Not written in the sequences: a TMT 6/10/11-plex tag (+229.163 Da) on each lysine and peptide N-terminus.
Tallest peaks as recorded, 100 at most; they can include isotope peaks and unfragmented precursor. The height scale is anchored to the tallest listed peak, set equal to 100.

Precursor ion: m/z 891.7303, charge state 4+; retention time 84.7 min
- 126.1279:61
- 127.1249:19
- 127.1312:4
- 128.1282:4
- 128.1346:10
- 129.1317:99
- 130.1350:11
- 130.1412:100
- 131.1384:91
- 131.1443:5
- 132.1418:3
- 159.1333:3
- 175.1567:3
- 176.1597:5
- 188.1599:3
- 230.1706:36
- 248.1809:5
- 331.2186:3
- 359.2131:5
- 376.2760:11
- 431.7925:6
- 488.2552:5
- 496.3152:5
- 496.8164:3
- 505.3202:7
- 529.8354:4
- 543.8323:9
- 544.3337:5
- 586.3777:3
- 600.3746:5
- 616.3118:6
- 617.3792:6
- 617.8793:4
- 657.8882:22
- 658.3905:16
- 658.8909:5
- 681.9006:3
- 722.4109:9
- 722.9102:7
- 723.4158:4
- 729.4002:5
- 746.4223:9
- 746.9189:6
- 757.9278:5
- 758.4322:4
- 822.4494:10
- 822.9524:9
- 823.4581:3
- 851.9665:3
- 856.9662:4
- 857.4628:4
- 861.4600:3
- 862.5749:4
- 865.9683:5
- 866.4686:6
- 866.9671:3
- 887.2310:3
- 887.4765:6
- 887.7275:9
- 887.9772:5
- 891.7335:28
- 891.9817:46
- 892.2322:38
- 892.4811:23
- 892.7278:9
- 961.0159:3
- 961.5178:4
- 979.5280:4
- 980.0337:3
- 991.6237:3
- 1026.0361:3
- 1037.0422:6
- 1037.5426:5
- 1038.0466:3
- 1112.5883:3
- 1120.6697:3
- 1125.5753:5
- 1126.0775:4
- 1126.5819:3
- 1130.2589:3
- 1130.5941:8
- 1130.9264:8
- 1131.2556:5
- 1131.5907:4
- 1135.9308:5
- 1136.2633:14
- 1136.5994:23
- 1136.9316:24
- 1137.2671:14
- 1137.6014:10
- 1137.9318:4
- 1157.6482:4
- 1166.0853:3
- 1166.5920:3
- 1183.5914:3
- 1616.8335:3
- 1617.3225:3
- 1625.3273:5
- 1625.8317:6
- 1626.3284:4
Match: EEQLKIDEAESLNDEELEEKEK
Estimated probability: 99%
Close rivals: n/a
Calculated monoisotopic mass: 3562.8913 Da
Error: +0.2 ppm
Bonds covered: 20 of 21
Protein's organism: Homo sapiens
Peaks accounted for: 126.1279 reporter | 127.1249 reporter | 127.1312 reporter | 128.1282 reporter | 128.1346 reporter | 129.1317 reporter | 130.1350 reporter | 130.1412 reporter | 131.1384 reporter | 131.1443 reporter | 132.1418 reporter M+1 | 230.1706 whole tag | 331.2186 a1 | 359.2131 b1 | 376.2760 y1 | 431.7925 y3²⁺ | 488.2552 b2 | 496.3152 y4²⁺ | 496.8164 y4²⁺ M+1 | 505.3202 y2 | 543.8323 b5²⁺ | 544.3337 b5²⁺ M+1 | 586.3777 int KID | 600.3746 b6²⁺ | 616.3118 b3 | 617.3792 y6²⁺ | 617.8793 y6²⁺ M+1 | 657.8882 b7²⁺ | 658.3905 b7²⁺ M+1 | 658.8909 b7²⁺ M+2 | 681.9006 y7²⁺ | 722.4109 b8²⁺ | 722.9102 b8²⁺ M+1 | 723.4158 b8²⁺ M+2 | 729.4002 b4 | 746.4223 y8²⁺ | 746.9189 y8²⁺ M+1 | 757.9278 b9²⁺ | 758.4322 b9²⁺ M+1 | 822.4494 b10²⁺ | 822.9524 b10²⁺ M+1 | 823.4581 b10²⁺ M+2 | 856.9662 b11-H2O²⁺ | 857.4628 b11-H2O²⁺ M+1 | 862.5749 y3 | 865.9683 b11²⁺ | 866.4686 b11²⁺ M+1 | 866.9671 b11²⁺ M+2 | 887.2310 p-H2O⁴⁺ | 887.4765 p-NH3⁴⁺ | 887.7275 p-NH3⁴⁺ M+1 | 887.9772 p-NH3⁴⁺ M+2 | 891.7335 p⁴⁺ | 891.9817 p⁴⁺ M+1 | 892.2322 p⁴⁺ M+2 | 892.4811 p⁴⁺ M+3 | 961.0159 y12²⁺ | 961.5178 y12²⁺ M+1 | 979.5280 b13²⁺ | 980.0337 b13²⁺ M+1 | 991.6237 y4 | 1037.0422 b14²⁺ | 1037.5426 b14²⁺ M+1 | 1038.0466 b14²⁺ M+2 | 1120.6697 y5 | 1125.5753 y15²⁺ | 1126.0775 y15²⁺ M+1 | 1126.5819 y15²⁺ M+2 | 1166.0853 b16²⁺ | 1166.5920 b16²⁺ M+1

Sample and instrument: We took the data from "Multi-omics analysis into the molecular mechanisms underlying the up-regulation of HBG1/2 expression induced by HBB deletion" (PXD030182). This one is from Homo sapiens. Conditions of this sample: strain: HUDEP2; material: cells; mixed conditions: wild type and HBB knockout. enzyme=trypsin. Spectra from LTQ Orbitrap, fragmentation method HCD.